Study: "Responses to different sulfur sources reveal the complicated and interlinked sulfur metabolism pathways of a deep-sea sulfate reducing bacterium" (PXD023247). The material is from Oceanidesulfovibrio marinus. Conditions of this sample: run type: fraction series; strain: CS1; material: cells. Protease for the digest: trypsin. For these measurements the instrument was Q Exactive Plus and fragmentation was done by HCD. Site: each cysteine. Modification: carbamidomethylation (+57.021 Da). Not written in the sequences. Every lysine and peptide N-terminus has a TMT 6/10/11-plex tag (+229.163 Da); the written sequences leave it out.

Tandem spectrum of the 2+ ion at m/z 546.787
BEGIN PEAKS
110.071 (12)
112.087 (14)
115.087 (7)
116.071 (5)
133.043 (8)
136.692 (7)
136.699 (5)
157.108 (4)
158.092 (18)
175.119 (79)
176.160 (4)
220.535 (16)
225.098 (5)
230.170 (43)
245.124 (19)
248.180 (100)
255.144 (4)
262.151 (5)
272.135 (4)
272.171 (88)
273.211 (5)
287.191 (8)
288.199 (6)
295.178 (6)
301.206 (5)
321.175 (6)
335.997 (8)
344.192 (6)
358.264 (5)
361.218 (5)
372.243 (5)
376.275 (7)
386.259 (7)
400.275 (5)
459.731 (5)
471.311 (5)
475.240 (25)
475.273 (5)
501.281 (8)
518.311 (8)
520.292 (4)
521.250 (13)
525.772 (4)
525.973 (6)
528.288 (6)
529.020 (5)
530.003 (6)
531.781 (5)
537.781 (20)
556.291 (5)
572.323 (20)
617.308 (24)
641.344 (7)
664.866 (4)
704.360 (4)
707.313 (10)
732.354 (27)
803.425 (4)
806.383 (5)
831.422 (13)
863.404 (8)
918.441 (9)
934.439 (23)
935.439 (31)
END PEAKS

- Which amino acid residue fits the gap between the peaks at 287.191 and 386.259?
  The gap comes to 99.068. The residue that fits is valine (V), residue mass 99.068.

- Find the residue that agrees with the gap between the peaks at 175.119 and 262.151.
  The gap equals 87.032 and corresponds to serine (S), which has a residue mass of 87.032.

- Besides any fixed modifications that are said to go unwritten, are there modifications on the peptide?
  Modifications to report: none.

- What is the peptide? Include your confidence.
  1. GVGECVSR (0.99)

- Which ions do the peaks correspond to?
  112.087: imm(R-NH3); 133.043: imm(C(cam)); 157.108: y1-H2O; 158.092: y1-NH3; 175.119: y1; 230.170: intact tag; 245.124: y2-NH3; 262.151: y2; 287.191: b1; 344.192: y3-NH3; 358.264: a2; 361.218: y3; 386.259: b2; 521.250: y4; 537.781: prec-H2O^2; 572.323: b4; 704.360: a5; 707.313: y6; 732.354: b5; 803.425: a6; 806.383: y7; 831.422: b6

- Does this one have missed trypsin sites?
  No site was missed.

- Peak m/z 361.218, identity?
  The identity of the m/z 361.218 peak is y3: the last 3 residues (VSR), charge 1+.